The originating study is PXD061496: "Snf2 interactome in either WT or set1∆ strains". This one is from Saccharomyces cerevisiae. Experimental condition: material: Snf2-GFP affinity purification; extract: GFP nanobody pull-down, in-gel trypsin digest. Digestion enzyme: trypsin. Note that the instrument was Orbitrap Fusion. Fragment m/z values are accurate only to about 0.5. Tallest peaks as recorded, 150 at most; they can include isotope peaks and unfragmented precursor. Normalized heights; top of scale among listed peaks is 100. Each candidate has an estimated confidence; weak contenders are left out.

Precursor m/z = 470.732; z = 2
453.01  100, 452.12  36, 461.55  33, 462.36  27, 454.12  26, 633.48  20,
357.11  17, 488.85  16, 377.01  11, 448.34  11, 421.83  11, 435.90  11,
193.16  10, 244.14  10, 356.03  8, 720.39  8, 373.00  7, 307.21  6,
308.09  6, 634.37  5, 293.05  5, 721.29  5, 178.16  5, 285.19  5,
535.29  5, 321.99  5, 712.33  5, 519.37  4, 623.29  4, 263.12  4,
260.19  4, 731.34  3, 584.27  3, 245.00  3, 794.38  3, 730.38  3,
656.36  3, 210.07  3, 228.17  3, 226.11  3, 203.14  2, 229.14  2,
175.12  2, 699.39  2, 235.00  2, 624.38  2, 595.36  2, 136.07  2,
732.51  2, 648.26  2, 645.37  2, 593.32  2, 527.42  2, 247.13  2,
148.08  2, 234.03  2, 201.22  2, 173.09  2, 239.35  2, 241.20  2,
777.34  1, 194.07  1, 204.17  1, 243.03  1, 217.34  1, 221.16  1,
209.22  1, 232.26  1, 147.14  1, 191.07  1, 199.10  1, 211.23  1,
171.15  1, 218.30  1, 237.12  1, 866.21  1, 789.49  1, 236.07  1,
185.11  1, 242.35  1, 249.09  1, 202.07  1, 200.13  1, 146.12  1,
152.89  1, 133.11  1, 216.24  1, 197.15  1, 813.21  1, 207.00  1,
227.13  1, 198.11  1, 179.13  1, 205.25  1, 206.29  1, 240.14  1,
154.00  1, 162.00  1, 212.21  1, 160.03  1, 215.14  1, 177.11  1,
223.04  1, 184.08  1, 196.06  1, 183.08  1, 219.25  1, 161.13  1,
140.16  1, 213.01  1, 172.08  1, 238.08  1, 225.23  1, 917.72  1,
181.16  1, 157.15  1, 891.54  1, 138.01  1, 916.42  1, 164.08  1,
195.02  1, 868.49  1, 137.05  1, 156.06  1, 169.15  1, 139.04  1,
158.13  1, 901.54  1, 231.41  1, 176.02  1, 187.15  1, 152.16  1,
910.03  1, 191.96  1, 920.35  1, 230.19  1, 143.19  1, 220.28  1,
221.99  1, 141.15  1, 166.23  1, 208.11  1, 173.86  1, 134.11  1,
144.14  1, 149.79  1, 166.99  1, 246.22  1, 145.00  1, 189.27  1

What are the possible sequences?
(cam)-YSNLVC(cam)K
How sure: fairly confident, 85%

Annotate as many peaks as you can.
461.55 [parent-H2O²⁺]; 633.48 [y5]; 193.16 [a1]; 720.39 [y6]; 307.21 [y2]; 634.37 [b5]; 535.29 [b4]; 519.37 [y4]; 260.19 [y4²⁺]; 794.38 [b6]